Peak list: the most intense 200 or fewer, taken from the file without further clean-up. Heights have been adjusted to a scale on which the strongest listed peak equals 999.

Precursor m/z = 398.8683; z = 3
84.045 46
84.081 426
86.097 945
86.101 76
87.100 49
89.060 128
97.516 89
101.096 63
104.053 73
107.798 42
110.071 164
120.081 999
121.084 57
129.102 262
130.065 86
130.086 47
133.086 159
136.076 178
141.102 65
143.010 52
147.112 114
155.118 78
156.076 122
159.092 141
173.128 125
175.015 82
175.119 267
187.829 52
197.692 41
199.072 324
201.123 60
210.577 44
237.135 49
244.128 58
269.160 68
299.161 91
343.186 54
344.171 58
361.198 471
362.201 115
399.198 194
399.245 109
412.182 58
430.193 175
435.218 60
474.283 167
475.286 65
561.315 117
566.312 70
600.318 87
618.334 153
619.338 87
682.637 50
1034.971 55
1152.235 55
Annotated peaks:
175.119,y1+
361.198,y2+
474.283,y3+
561.315,y4+
618.334,y5+
244.128,b2+
430.193,b4+
343.186,y2-H2O+
344.171,y2-NH3+
600.318,y5-H2O+
412.182,b4-H2O+
173.128,internal-SL-CO
201.123,internal-SL
84.045,imm(E-H2O)
84.081,imm(K-NH3)
86.097,imm(L/I)
120.081,imm(F)
159.092,imm(W)
87.100,imm(L/I) isotope
121.084,imm(F) isotope
362.201,y2+ isotope
475.286,y3+ isotope
619.338,y5+ isotope
Proposed peptides:
1. KDEGFGSLWR (prob. 0.99)
Modifications: none
Elemental formula: C54H79N15O16
Mass error: +0.1 ppm
Explained intensity: 60%
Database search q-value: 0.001
Cleavage: one end was not made by the enzyme
Residues whose order the peaks leave open: K1-D2, E3-G4

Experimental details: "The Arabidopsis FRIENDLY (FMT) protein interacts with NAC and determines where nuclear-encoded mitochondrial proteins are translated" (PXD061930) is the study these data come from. The material is from Arabidopsis thaliana. Protease used: trypsin. Spectrometer: Q Exactive Plus.